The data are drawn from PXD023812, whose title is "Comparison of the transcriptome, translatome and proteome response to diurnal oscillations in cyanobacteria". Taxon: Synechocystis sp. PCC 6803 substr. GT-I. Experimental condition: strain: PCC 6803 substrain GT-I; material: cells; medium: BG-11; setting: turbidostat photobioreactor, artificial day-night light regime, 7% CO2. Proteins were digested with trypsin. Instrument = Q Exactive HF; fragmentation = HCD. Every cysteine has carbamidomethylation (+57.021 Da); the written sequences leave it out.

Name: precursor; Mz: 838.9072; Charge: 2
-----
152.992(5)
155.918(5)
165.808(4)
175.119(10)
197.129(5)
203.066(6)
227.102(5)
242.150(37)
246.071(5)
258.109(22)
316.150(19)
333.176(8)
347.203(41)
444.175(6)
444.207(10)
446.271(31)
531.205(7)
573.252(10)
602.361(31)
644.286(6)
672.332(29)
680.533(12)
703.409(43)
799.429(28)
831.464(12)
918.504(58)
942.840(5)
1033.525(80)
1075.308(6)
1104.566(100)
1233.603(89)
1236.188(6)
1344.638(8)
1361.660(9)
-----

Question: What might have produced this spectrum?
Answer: SDIQEAN[+0.9840]SQTGVVTAR, 0.99

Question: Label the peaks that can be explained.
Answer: y(11) at 1104.566; y(12) at 1233.603; y(10) at 1033.525; y(9) at 918.504; y(7) at 703.409; y(3) at 347.203; internal-IQ at 242.150; y(4) at 446.271; y(6) at 602.361; y(13)-H2O^2+ at 672.332; internal-QE at 258.109; b(3) at 316.150; y(8) at 831.464; b(5) at 573.252; y(1) at 175.119; b(4) at 444.207; y(13) at 1361.660; y(13)-NH3 at 1344.638; b(2) at 203.066; internal-QEAN[+0.9840] at 444.175; b(6) at 644.286